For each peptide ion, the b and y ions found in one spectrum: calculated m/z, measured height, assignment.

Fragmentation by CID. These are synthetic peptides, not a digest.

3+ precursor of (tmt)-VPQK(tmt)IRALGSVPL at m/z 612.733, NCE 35
* 804.522 [100] b11++
* 754.987 [29] b10++
* 229.155 [14] y2
* 329.239 [4] b1
* 554.350 [2] b3
* 590.900 [2] b6++
* 626.419 [1] b7++
* 682.961 [1] b8++
* 711.471 [1] b9++

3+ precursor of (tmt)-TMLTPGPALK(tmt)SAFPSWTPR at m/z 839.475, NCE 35
* 921.017 [100] y15++
* 676.390 [44] b4
* 887.521 [44] b13++
* 743.383 [31] y6
* 971.541 [31] y16++
* 575.342 [26] b3
* 734.952 [21] b10++
* 813.986 [21] b12++
* 1028.083 [18] y17++
* 1048.521 [18] y9
* 1093.603 [18] y18++
* 1171.653 [18] b18++
* 462.258 [15] b2
* 1123.126 [15] b17++
* 703.393 [13] y10++
* 759.935 [13] y11++
* 872.491 [13] y14++
* 890.452 [13] y7
* 778.468 [10] b11++
* 961.489 [10] y8
* 331.218 [8] b1
* 795.454 [8] y12++
* 843.980 [8] y13++
* 1072.603 [8] b16++
* 773.443 [5] b5
* 927.517 [5] b7
* 979.563 [5] b15++
* 998.554 [5] b8
* 272.172 [3] y2
* 373.219 [3] y3
* 646.331 [3] y5
* 936.047 [3] b14++
* 1111.638 [3] b9
* 1405.779 [3] y10
* 1686.953 [3] y13

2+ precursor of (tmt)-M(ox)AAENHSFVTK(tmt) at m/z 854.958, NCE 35
* 810.492 [100] y5
* 477.323 [89] y2
* 1061.594 [84] y7
* 376.276 [62] y1
* 947.551 [60] y6
* 576.392 [53] y3
* 723.460 [43] y4
* 1332.711 [41] y10
* 648.322 [36] b4
* 762.365 [36] b5
* 1190.637 [36] y8
* 1232.593 [35] b9
* 1261.674 [34] y9
* 1333.641 [31] b10
* 899.424 [25] b6
* 377.206 [21] b1
* 1133.525 [19] b8
* 474.279 [18] y6++
* 667.324 [17] b10++
* 986.456 [16] b7
* 519.280 [15] b3
* 448.243 [12] b2
* 631.341 [6] y9++
* 493.732 [5] b7++
* 616.800 [5] b9++
* 531.301 [4] y7++
* 450.216 [2] b6++
* 567.266 [2] b8++
* 405.750 [1] y5++
* 595.822 [1] y8++

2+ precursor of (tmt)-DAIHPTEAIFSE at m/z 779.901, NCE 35
* 532.782 [100] b8++
* 589.324 [64] b9++
* 666.377 [40] b4
* 662.859 [33] b10++
* 497.264 [17] b7++
* 893.425 [13] y8
* 529.318 [12] b3
* 706.375 [12] b11++
* 1177.641 [5] b9
* 345.197 [4] b1
* 416.234 [4] b2
* 993.520 [4] b7
* 1064.557 [4] b8
* 432.742 [3] b6++
* 382.161 [2] y3
* 566.282 [2] y5
* 1030.484 [2] y9
* 1214.605 [2] y11
* 763.430 [1] b5
* 864.478 [1] b6

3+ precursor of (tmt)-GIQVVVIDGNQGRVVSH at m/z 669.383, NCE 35
* 882.520 [100] b15++
* 926.036 [85] b16++
* 832.986 [28] b14++
* 477.249 [26] y9++
* 627.403 [24] b4
* 726.471 [22] b5
* 825.540 [20] b6
* 1053.651 [18] b8
* 783.452 [15] b13++
* 1068.518 [12] y10
* 654.368 [10] y6
* 591.305 [8] y11++
* 953.491 [8] y9
* 243.109 [7] y2
* 528.334 [7] b3
* 534.763 [6] y10++
* 1181.602 [6] y11
* 938.624 [5] b7
* 640.839 [4] y12++
* 782.427 [4] y7
* 896.470 [4] y8
* 342.177 [2] y3
* 400.276 [2] b2
* 1280.671 [2] y12
* 441.246 [1] y4
* 448.738 [1] y8++
* 597.347 [1] y5

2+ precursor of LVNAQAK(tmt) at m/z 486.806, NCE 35
* 447.313 [100] y2
* 376.276 [72] y1
* 575.371 [63] y3
* 380.729 [56] y5++
* 526.298 [39] b5
* 398.240 [33] b4
* 597.336 [32] b6
* 760.451 [22] y5
* 646.409 [21] y4
* 327.203 [17] b3
* 213.160 [9] b2
* 430.264 [7] y6++
* 323.708 [2] y4++

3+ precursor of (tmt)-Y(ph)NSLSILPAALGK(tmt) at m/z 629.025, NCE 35
* 433.297 [100] y2
* 617.418 [54] y4
* 376.276 [42] y1
* 1100.559 [30] b7
* 393.258 [22] y6++
* 546.381 [22] y3
* 785.508 [22] y6
* 606.400 [19] y10++
* 587.243 [13] b2
* 449.800 [9] y7++
* 473.200 [9] b1
* 549.858 [7] y9++
* 987.475 [7] b6
* 787.359 [6] b4
* 344.731 [3] y5++
* 506.342 [3] y8++
* 688.456 [3] y5
* 706.937 [3] y12++
* 649.916 [1] y11++
* 674.275 [1] b3
* 874.391 [1] b5
* 898.592 [1] y7

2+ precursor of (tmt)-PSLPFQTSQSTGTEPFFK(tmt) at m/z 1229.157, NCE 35
* 767.465 [100] y4
* 1690.849 [56] b14
* 1930.975 [55] y15
* 527.339 [41] b3
* 1054.577 [25] y7
* 1457.747 [25] y11
* 899.519 [21] b6
* 1242.657 [18] y9
* 896.508 [16] y5
* 1000.567 [16] b7
* 1155.625 [16] y8
* 1558.795 [16] y12
* 414.255 [13] b2
* 523.344 [13] y2
* 376.276 [11] y1
* 1561.806 [11] b13
* 771.460 [10] b5
* 1302.689 [10] b10
* 1403.737 [10] b11
* 997.556 [9] y6
* 1087.599 [9] b8
* 965.991 [6] y15++
* 1370.715 [5] y10
* 1460.758 [5] b12
* 1686.854 [5] y13
* 1833.922 [5] y14
* 1934.970 [4] b16
* 624.392 [3] b4
* 670.413 [3] y3
* 1066.049 [3] y17++
* 779.901 [2] y12++
* 1022.533 [2] y16++
* 843.930 [1] y13++
* 917.465 [1] y14++

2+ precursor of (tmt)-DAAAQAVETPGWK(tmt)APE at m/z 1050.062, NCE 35
* 928.009 [100] b14++
* 1013.562 [90] y7
* 892.491 [76] b13++
* 985.515 [76] b8
* 757.404 [54] b6
* 1086.563 [53] b9
* 856.473 [50] b7
* 686.367 [46] b5
* 1114.609 [35] y8
* 1243.652 [33] y9
* 976.536 [28] b15++
* 558.308 [24] b4
* 1342.720 [23] y10
* 487.271 [22] b3
* 1413.758 [18] y11
* 345.197 [17] b1
* 673.408 [16] y4
* 877.967 [14] y15++
* 416.234 [12] b2
* 916.509 [9] y6
* 859.488 [8] y5
* 1426.716 [8] b12
* 1612.853 [8] y13
* 1754.927 [8] y15
* 1541.816 [6] y12
* 1240.637 [5] b11
* 771.412 [3] y12++
* 806.930 [3] y13++
* 1683.890 [3] y14
* 671.864 [2] y10++
* 842.449 [2] y14++
* 1183.616 [2] b10

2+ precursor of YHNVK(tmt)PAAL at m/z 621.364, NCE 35
* 555.817 [100] b8++
* 871.499 [75] b5
* 941.598 [69] y7
* 301.130 [50] b2
* 371.229 [39] y4
* 728.487 [39] y5
* 520.298 [30] b7++
* 539.832 [25] y8++
* 436.253 [21] b5++
* 514.241 [19] b4
* 827.555 [18] y6
* 415.172 [13] b3
* 484.779 [6] b6++
* 471.303 [2] y7++
* 203.139 [1] y2
* 274.176 [1] y3
* 364.747 [1] y5++
* 414.281 [1] y6++